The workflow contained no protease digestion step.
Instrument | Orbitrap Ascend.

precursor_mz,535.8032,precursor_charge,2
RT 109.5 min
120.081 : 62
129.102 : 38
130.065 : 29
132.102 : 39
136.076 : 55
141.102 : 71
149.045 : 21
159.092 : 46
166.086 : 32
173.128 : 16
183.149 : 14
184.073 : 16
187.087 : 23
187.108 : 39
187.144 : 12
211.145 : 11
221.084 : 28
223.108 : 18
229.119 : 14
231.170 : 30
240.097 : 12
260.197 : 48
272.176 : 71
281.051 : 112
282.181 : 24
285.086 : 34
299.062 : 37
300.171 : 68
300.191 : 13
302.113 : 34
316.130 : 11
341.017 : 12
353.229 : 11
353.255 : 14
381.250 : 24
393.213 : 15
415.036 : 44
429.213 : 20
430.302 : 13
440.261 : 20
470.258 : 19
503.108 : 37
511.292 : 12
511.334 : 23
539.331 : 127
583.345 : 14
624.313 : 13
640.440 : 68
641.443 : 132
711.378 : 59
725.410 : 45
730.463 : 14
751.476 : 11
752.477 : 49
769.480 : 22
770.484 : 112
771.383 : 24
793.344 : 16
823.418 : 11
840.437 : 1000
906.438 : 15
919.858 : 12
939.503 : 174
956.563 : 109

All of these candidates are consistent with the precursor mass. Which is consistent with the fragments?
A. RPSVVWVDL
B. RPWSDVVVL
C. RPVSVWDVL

C. The b and y ion matches total 6 for A, 5 for B and 9 for C.

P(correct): 99%
Identified fragments:
y1: 132.102
y2: 231.170
b3: 353.229
b4: 440.261
b5: 539.331
b6: 725.410
b7: 840.437
b8: 939.503
b8^2+: 470.258
a5: 511.334
int(VS): 187.108
int(WD): 302.113
immonium W: 159.092
Likely interfering peptide: IWEPLAVKL (2+, m/z 534.83): y2 260.197, b2 300.171, b3 429.213, y4 430.302, y6 640.440, y7 769.480